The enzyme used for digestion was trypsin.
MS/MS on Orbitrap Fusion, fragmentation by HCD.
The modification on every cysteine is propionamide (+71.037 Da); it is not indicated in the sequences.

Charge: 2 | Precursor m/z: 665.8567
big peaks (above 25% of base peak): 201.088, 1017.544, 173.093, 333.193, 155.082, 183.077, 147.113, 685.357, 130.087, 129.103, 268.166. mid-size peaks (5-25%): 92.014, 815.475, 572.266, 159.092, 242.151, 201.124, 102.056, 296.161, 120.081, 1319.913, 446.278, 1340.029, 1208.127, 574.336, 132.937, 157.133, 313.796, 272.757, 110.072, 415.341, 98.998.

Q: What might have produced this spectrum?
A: EAISDLQQLWK
Reliability: confident

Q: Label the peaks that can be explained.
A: 102.056 (a1), 129.103 (y1-H2O), 130.087 (y1-NH3), 147.113 (y1), 159.092 (imm W), 173.093 (a2), 183.077 (b2-H2O), 201.088 (b2), 201.124 (internal-IS), 242.151 (internal-LQ), 296.161 (b3-H2O), 333.193 (y2), 446.278 (y3), 574.336 (y4), 815.475 (y6), 1017.544 (y8)

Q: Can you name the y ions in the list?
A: y1, y2, y3, y4, y6 and y8.